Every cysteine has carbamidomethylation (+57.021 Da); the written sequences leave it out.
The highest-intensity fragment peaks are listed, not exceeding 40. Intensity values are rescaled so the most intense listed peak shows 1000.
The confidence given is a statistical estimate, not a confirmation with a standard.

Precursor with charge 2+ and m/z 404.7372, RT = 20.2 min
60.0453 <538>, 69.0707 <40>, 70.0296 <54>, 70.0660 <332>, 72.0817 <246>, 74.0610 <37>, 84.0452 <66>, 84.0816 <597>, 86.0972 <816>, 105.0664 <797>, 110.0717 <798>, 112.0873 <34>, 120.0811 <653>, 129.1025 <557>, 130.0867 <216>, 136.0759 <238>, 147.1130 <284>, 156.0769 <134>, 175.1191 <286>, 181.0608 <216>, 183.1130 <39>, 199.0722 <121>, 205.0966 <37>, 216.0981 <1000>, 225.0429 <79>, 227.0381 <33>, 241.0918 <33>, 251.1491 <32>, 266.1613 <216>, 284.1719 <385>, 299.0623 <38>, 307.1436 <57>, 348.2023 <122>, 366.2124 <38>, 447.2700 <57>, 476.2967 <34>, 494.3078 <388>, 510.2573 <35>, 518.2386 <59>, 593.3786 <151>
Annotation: y1 147.1130 | y2 284.1719 | y4 494.3078 | y5 593.3786 | b2 216.0981 | y1-H2O 129.1025 | y1-NH3 130.0867 | y2-H2O 266.1613 | y4-H2O 476.2967 | b2-NH3 199.0722 | a1 60.0453 | LH internal 251.1491 | PLH internal 348.2023 | VPLH internal 447.2700 | imm(P) 70.0660 | imm(V) 72.0817 | imm(Q-NH3) 84.0452 | imm(K-NH3) 84.0816 | imm(L/I) 86.0972 | imm(H) 110.0717
Plausible peptides: {"SQVPLHK": "90%"}
Modified residues: none; Elemental formula: C36H61N11O10; Calculated mass: 807.4603 Da; Precursor mass error: -0.5 ppm; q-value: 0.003; Residues whose order the peaks leave open: S1-Q2, P4-L5

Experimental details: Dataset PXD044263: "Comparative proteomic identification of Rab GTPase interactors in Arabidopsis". Organism: Arabidopsis thaliana. Recorded for this sample: strain: Col-0; material: roots; treatment: naphthyl acetic acid; dose: 5 µM; time: 3 days after treatment (17 days growth); medium: 0.3x Murashige and Skoog, 1% sucrose, liquid; extract: anti-GFP co-immunoprecipitation of crosslinked microsomes. The enzyme used for digestion was trypsin. These spectra were measured on Q Exactive.